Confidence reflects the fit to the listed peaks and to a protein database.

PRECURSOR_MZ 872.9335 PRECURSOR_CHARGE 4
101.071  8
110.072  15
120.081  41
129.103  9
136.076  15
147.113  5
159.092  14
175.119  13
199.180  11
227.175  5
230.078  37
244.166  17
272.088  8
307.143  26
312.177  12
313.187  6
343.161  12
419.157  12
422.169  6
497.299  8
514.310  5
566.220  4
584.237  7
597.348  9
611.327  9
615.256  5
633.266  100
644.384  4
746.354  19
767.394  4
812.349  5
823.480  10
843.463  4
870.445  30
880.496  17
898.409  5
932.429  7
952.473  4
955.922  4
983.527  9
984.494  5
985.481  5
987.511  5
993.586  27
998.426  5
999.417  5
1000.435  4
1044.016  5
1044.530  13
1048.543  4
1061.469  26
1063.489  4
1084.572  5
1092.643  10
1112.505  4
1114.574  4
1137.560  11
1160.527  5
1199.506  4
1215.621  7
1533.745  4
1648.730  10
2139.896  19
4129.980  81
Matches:
#1 FNVLHIVGLVGSIDNDFC[Carbamidomethyl]GTDMTIGTDTALHR, strong
PTMs: carbamidomethylation on C18 | Molecular formula: C151H238N42O49S2 | Precursor mass error: +5.3 ppm | Intensity explained: 38% | Neutral mass: 3487.705 Da | Order not fixed by the main ion series: F1-H5, I6-V7, G11-I13, D14-N15, C18-D21, G25-D27, T28-L30
Annotation:
* 110.072 = imm H
* 120.081 = imm F
* 175.119 = y1
* 312.177 = y2
* 343.161 = internal-IDN
* 497.299 = b9²⁺
* 597.348 = y5
* 611.327 = b5
* 823.480 = b7
* 870.445 = y8
* 880.496 = b8
* 898.409 = y16²⁺
* 955.922 = y17²⁺
* 983.527 = y9
* 993.586 = b9
* 1061.469 = y19-H2O²⁺
* 1084.572 = y10
* 1092.643 = b10
* 1137.560 = b21²⁺
* 1215.621 = y11
* 1648.730 = y15
* 2139.896 = y19

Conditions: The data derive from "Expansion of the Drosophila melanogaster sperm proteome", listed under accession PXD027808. Sample species: Drosophila melanogaster. Sperm in LDS buffer with reducing agent, 1D SDS-PAGE, in-gel trypsin digestion; nano C18 EASY-spray column, 120 min acetonitrile gradient; Q Exactive, data-dependent Top 20 MS/MS. Sample details: strain: w1118; material: sperm from seminal vesicles; time: 7 days old; medium: cornmeal medium. Proteins were digested with trypsin. MS instrument: Q Exactive.